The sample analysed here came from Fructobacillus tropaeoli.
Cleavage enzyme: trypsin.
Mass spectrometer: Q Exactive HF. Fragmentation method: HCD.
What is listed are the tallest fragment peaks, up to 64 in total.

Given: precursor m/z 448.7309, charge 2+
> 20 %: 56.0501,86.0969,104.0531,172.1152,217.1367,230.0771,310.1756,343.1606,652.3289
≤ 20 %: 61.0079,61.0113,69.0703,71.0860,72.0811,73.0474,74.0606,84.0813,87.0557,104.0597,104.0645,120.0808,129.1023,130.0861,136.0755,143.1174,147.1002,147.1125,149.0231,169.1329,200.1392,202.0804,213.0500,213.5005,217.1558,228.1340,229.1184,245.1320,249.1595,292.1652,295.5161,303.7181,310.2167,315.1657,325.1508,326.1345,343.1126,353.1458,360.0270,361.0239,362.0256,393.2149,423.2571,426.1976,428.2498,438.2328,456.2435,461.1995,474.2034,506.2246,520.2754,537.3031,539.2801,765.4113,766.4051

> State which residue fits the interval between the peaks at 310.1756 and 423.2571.
With a residue mass of 113.0841, leucine or isoleucine (L/I) matches the gap of 113.0815.

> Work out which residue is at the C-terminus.
The residue is lysine (K).

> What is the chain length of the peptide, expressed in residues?
Peptide length = 7 residues.

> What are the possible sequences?
MIDNIYK
Estimated confidence: 0.99

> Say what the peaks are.
84.0813 = K-NH3 immonium | 86.0969 = L/I immonium | 87.0557 = N immonium | 104.0531 = M immonium | 129.1023 = y1-H2O | 130.0861 = y1-NH3 | 136.0755 = Y immonium | 147.1125 = y1 | 200.1392 = NI-CO internal | 202.0804 = DN-CO internal | 217.1367 = a2 | 228.1340 = NI internal | 229.1184 = ID internal | 230.0771 = DN internal | 245.1320 = b2 | 292.1652 = y2-H2O | 310.1756 = y2 | 343.1606 = IDN internal | 423.2571 = y3 | 456.2435 = IDNI internal | 474.2034 = b4 | 506.2246 = DNIY internal | 520.2754 = y4-NH3 | 537.3031 = y4 | 652.3289 = y5 | 765.4113 = y6

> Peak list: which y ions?
y1, y2, y3, y4, y5 and y6.

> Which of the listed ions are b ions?
b2 and b4.

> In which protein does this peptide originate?
D-alanine--D-alanyl carrier protein ligase (dltA, A0ABN9YRP7), residues 1 to 7.

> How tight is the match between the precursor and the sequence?
theoretical_mz=448.7309; error=-0.1 ppm.